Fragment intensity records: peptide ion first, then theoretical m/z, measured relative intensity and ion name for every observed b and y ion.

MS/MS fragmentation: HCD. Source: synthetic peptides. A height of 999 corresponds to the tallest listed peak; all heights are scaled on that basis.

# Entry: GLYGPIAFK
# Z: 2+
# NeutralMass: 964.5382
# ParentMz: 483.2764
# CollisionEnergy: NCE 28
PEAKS
147.11 : 123 y1
171.11 : 283 b2
288.18 : 133 y5 2+
294.18 : 73 y2
334.18 : 50 b3
365.22 : 104 y3
398.22 : 348 y7 2+
575.36 : 264 y5
632.38 : 721 y6
795.44 : 999 y7

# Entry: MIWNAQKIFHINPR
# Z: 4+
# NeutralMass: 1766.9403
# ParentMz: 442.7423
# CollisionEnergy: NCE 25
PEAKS
175.12 : 34 y1
245.13 : 142 b2
272.17 : 52 y2
318.68 : 31 y5 2+
386.21 : 120 y3
392.22 : 35 y6 2+
446.59 : 39 y11 3+
448.76 : 30 y7 2+
499.30 : 119 y4
508.61 : 999 y12 3+
546.31 : 546 y13 3+
576.84 : 40 y9 2+
612.35 : 235 y10 2+
636.36 : 109 y5
669.38 : 469 y11 2+
762.42 : 41 y12 2+
783.43 : 98 y6

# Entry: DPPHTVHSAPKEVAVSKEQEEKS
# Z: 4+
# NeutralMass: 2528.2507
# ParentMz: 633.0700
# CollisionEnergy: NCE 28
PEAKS
106.05 : 97 y1
213.09 : 176 b2
234.14 : 121 y2
310.14 : 30 b3
363.19 : 97 y3
392.69 : 30 b7 2+
436.21 : 34 b8 2+
439.22 : 60 y7 2+
471.73 : 56 b9 2+
482.73 : 51 y8 2+
489.58 : 38 b14 3+
492.23 : 31 y4
529.95 : 139 y14 3+
532.27 : 29 y9 2+
548.25 : 24 b5
567.79 : 47 y10 2+
582.64 : 46 y16 3+
594.32 : 84 b17 3+
617.32 : 46 y11 2+
620.29 : 63 y5
628.32 : 165 y17 3+
637.33 : 37 b18 3+
681.84 : 45 y12 2+
695.03 : 99 y19 3+
723.03 : 74 b20 3+
733.87 : 64 b14 2+
740.71 : 202 y20 3+
749.33 : 73 y6
766.04 : 139 b21 3+
773.06 : 999 y21 3+
783.41 : 88 b15 2+
794.41 : 197 y14 2+
826.92 : 50 b16 2+
873.45 : 62 y16 2+
941.98 : 37 y17 2+
964.46 : 96 y8
1042.04 : 50 y19 2+
1063.53 : 45 y9

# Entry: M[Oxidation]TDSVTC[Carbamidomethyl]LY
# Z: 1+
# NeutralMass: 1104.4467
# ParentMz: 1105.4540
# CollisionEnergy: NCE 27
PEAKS
249.09 : 507 b2
295.17 : 71 y2
364.12 : 780 b3
451.15 : 584 b4
455.20 : 297 y3
550.22 : 679 b5
556.24 : 574 y4
651.27 : 832 b6
655.31 : 119 y5
742.34 : 107 y6
811.30 : 599 b7
857.37 : 43 y7
924.38 : 999 b8

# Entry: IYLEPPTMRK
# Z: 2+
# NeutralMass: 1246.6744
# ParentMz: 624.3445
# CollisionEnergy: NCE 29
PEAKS
147.11 : 94 y1
277.15 : 563 b2
365.21 : 431 y6 2+
390.24 : 176 b3
486.27 : 77 y8 2+
519.28 : 37 b4
567.80 : 46 y9 2+
616.33 : 131 b5
632.35 : 88 y5
729.41 : 999 y6
858.45 : 209 y7
971.53 : 271 y8
1134.60 : 26 y9